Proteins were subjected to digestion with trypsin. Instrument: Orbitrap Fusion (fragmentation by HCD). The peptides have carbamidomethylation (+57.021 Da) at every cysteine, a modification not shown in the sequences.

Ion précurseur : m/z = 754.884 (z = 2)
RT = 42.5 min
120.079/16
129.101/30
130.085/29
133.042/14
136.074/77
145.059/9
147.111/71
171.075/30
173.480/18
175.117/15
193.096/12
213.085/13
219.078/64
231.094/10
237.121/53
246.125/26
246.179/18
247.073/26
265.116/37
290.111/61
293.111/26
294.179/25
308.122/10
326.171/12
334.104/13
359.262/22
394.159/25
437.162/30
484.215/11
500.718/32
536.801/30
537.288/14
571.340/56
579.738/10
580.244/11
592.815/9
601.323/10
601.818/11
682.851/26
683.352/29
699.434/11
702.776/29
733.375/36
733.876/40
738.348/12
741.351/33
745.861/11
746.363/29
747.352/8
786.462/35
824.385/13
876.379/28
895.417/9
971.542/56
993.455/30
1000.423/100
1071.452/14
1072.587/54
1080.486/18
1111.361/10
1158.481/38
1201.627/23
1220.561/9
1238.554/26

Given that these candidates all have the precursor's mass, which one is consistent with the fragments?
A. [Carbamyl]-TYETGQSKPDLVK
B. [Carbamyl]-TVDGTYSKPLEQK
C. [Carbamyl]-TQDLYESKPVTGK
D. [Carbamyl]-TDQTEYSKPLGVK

[Carbamyl]-TYETGQSKPDLVK, labeled A.

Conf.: highly likely, 90%
Ion assignments: 136.074: Imm-Y; 147.111: y1; 290.111: b2-H2O; 571.340: y5; 971.542: y9; 1072.587: y10; 786.462: y7; 536.801: y10++; 129.101: y1-H2O; 437.162: b3; 746.363: p-NH3++; 130.085: y1-NH3; 683.352: y12++ M+1; 682.851: y12++; 394.159: internal YET; 1201.627: y11; 359.262: y3; 246.179: y2; 326.171: internal PDL; 699.434: y6; 308.122: b2; 601.323: y11++; 145.059: b1